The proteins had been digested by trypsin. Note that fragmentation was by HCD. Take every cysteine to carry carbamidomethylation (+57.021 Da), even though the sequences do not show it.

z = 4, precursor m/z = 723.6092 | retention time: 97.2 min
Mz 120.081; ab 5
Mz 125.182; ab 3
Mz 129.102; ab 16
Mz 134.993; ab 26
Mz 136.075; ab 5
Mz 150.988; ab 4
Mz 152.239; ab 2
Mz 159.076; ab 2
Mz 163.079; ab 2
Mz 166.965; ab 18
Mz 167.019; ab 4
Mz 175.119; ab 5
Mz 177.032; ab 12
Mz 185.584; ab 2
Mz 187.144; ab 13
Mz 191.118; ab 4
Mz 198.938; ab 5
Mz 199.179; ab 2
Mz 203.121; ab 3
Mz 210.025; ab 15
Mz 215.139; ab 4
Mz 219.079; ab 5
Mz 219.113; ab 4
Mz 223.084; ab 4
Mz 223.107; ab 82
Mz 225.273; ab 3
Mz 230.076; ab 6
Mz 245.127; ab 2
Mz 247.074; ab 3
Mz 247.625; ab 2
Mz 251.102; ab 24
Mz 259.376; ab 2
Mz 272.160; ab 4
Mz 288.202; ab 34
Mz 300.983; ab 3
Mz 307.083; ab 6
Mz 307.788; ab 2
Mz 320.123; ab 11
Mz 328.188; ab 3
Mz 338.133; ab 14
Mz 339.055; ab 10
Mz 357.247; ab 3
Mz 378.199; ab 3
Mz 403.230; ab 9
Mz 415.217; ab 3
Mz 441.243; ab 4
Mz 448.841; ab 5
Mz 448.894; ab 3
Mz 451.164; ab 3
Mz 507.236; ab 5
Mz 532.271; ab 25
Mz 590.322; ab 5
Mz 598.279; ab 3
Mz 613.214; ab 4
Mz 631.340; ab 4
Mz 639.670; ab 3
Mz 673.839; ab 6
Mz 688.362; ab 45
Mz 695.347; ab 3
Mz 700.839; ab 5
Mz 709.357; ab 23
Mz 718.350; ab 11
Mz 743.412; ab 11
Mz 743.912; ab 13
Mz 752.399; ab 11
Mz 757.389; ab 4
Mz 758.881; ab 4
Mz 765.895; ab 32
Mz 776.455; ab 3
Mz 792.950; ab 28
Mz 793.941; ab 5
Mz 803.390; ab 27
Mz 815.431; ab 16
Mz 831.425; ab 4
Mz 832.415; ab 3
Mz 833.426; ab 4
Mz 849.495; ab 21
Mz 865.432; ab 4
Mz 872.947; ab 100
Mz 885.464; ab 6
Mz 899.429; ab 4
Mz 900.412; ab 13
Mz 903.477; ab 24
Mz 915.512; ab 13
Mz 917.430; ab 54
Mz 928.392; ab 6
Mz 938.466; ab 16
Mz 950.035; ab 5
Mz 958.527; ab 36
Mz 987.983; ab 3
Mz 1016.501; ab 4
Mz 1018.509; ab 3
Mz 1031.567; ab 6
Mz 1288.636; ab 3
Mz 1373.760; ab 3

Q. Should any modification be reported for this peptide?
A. Yes. Modification(s): acetylation on the N-terminus.

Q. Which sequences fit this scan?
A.
#1 [Acetyl]-TLGLYGKDQQEAALVDMVNDGVEDLR, probability 0.99

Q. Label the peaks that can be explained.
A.
175.119 → y1
288.202 → y2
403.230 → y3
532.271 → y4
631.340 → y5
688.362 → y6
803.390 → y7
917.430 → y8
1016.501 → y9
590.322 → b5
1018.509 → b9
673.839 → b12^2
709.357 → b13^2
765.895 → b14^2
815.431 → b15^2
872.947 → b16^2
938.466 → b17^2
987.983 → b18^2
899.429 → y8-18
900.412 → y8-17
700.839 → b13-17^2
757.389 → b14-17^2
219.079 → int. DM-28
230.076 → int. ND
247.074 → int. DM
328.188 → int. LVD
136.075 → Y immonium